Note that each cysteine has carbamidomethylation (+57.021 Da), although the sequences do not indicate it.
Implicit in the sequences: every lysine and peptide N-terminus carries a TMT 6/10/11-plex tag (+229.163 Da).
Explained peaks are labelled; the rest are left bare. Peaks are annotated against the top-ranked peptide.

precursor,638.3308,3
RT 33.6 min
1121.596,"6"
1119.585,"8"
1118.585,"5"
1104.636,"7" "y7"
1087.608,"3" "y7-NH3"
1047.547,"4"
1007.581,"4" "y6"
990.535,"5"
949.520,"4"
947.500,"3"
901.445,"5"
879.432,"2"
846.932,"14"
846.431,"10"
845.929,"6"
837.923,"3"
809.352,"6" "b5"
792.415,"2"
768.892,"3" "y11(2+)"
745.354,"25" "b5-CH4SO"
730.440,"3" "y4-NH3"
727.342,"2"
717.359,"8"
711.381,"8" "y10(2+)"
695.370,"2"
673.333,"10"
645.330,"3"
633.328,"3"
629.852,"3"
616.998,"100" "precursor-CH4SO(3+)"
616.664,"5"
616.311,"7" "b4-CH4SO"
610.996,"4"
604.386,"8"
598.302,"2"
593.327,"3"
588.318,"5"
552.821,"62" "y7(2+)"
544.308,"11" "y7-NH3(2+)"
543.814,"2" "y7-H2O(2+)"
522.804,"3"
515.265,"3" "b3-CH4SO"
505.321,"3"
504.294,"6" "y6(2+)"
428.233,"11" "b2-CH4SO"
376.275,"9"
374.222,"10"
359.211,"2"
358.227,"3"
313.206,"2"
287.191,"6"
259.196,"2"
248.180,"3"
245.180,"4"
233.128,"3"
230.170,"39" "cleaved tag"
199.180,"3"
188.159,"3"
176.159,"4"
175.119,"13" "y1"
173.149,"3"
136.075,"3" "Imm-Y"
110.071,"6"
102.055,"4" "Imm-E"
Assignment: M[Oxidation]DSTEPPYSQKR
Certainty: 90%
Runners-up: none
Formula: C76[13C]8H135N19[15N]2O27S | Monoisotopic mass: 1911.9766 Da | Mass error: -3.2 ppm | Explained intensity: 61% | Bond coverage: 5 of 11 | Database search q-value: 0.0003 | Organism: Mus musculus | Measured neutral mass: 1911.971 Da | Stretches of unproven order: S3-E5, P7-K11

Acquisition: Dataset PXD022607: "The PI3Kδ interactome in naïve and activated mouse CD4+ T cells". The biological material was derived from Mus musculus. Recorded for this sample: material: CD4+ T cell blasts; extract: streptavidin affinity purification; mixed: p110δ-AviTag vs control pull-down, unstimulated vs TCR-stimulated. Protease for the digest: trypsin. Recorded with HCD fragmentation (instrument: Q Exactive Plus).